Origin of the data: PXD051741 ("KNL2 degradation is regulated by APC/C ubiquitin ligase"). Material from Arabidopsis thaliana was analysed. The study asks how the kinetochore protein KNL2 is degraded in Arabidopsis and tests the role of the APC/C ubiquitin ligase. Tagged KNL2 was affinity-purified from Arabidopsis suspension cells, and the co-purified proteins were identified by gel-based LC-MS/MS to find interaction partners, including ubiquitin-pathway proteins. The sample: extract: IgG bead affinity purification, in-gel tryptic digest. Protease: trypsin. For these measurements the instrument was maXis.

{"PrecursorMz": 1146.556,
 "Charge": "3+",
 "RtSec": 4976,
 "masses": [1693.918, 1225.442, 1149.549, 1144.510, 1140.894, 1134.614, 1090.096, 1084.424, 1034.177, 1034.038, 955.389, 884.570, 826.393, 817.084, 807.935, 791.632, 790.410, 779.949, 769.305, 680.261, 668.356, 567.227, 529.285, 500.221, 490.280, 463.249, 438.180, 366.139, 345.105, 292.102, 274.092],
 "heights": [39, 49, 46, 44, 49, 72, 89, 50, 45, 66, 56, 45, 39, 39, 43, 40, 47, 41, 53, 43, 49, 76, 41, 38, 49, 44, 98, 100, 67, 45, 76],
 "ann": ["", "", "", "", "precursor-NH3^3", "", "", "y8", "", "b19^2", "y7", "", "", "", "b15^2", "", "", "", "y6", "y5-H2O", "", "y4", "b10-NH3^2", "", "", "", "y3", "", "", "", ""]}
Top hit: VIVNTHAIEPQALVEFFGTLSSEWAMEC(cam)MK (confidence 60%) or none of these (confidence 40%)
Measured neutral mass: 3436.646 Da